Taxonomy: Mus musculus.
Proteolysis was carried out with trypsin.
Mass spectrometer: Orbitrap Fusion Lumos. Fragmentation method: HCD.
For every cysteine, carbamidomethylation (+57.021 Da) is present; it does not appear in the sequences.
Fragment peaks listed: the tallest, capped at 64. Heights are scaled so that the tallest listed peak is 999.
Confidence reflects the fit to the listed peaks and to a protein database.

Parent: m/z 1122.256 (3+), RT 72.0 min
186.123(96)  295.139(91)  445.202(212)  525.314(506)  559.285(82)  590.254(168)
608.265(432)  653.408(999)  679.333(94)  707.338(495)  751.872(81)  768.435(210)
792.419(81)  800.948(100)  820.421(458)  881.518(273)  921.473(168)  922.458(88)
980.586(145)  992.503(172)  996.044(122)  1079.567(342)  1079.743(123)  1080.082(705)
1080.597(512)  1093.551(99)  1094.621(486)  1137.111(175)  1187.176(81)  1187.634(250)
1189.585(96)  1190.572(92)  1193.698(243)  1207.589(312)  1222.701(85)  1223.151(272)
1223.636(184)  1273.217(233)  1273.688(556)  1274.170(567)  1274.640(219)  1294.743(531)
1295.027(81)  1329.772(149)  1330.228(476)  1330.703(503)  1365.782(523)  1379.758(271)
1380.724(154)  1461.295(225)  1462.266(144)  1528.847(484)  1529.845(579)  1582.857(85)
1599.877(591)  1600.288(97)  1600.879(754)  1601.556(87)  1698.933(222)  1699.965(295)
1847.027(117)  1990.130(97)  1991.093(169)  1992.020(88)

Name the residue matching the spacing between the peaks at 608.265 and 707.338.
The gap amounts to 99.073; the matching residue is valine (V) at residue mass 99.068.

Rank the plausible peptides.
SDGGKYVITATNPAGSFVAYATVNVLDKPGPVR
Estimated confidence: 0.99

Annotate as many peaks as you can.
* 186.123 = y3++ +PVR
* 525.314 = y5 +PG
* 653.408 = y6 +K
* 768.435 = y7 +D
* 881.518 = y8 +L
* 980.586 = y9 +V
* 1094.621 = y10 +N
* 1193.698 = y11 +V
* 1294.743 = y12 +T
* 1365.782 = y13 +A
* 1528.847 = y14 +Y
* 1599.877 = y15 +A
* 445.202 = b5
* 608.265 = b6 +Y
* 707.338 = b7 +V
* 820.421 = b8 +I
* 921.473 = b9 +T
* 992.503 = b10 +A
* 1093.551 = b11 +T
* 1207.589 = b12 +N
* 1582.857 = y15-NH3
* 590.254 = b6-H2O
* 1189.585 = b12-H2O
* 1190.572 = b12-NH3
* 679.333 = b14-H2O++
* 792.419 = a8
* 559.285 = internal PAGSFV
* 1529.845 = y14 isotope
* 1600.879 = y15 isotope